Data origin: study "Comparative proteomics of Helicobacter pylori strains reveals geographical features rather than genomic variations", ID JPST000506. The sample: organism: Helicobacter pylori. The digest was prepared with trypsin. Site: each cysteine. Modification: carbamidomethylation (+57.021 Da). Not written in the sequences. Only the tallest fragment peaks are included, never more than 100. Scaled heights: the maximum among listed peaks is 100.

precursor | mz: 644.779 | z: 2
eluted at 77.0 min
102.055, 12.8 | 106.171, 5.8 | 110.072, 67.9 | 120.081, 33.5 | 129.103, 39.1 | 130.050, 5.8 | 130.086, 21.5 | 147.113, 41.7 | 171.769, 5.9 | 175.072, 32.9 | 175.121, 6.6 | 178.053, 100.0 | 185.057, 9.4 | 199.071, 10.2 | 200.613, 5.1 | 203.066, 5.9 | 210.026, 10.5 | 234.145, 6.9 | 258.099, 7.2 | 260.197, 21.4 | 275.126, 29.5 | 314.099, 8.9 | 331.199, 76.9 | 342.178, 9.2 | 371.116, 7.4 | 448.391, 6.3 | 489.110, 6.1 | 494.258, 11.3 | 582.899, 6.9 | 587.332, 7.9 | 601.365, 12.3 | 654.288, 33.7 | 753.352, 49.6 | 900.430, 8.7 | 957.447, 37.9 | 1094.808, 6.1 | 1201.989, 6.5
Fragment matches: {"147.11": "y1 +K", "234.15": "y2 +S", "331.20": "y3 +P", "494.26": "y4 +Y", "654.29": "y5 +C", "753.35": "y6 +V", "900.43": "y7 +F", "957.45": "y8 +G", "203.07": "b2 +DS", "129.10": "y1-H2O", "130.09": "y1-NH3", "185.06": "b2-H2O", "314.10": "b3-H2O", "371.12": "b4-H2O", "175.07": "a2", "102.06": "E immonium", "120.08": "F immonium"}
Interpretation: DSEGFVCYPSK (confidence 99%)
Mods: only the fixed ones | Monoisotopic mass: 1287.5442 Da | Protein match: UDP-N-acetylmuramoylalanine--D-glutamate ligase (murD, A0AAE7AQX8) | Taxon: Helicobacter pylori | Order not fixed by the main ion series: D1-S2